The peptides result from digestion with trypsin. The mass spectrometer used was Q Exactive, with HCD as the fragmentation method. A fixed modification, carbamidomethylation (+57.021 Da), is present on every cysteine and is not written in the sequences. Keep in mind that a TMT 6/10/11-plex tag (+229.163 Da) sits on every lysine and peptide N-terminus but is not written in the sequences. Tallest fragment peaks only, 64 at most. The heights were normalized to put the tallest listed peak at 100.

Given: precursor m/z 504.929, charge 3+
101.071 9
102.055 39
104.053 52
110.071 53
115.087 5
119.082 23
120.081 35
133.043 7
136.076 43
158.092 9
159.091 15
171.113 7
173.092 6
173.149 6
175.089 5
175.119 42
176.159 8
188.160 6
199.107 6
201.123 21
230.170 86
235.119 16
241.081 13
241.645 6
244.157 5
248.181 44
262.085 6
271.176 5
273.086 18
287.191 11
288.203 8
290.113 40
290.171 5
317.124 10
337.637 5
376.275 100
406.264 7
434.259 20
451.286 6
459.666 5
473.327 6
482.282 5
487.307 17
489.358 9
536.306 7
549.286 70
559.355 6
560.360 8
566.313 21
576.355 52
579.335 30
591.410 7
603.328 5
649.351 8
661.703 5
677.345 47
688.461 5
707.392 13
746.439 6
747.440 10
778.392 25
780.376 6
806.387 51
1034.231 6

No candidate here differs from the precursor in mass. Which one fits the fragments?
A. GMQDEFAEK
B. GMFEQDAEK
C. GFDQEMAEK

C, GFDQEMAEK.

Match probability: 99%
Fragment matches: 101.071 immonium Q | 102.055 immonium E | 104.053 immonium M | 120.081 immonium F | 230.170 tag ion | 244.157 y2-H2O²⁺ | 287.191 b1 | 376.275 y1 | 406.264 a2 | 434.259 b2 | 487.307 y2-H2O | 549.286 b3 | 576.355 y3 | 649.351 a4 | 677.345 b4 | 707.392 y4 | 778.392 a5 | 806.387 b5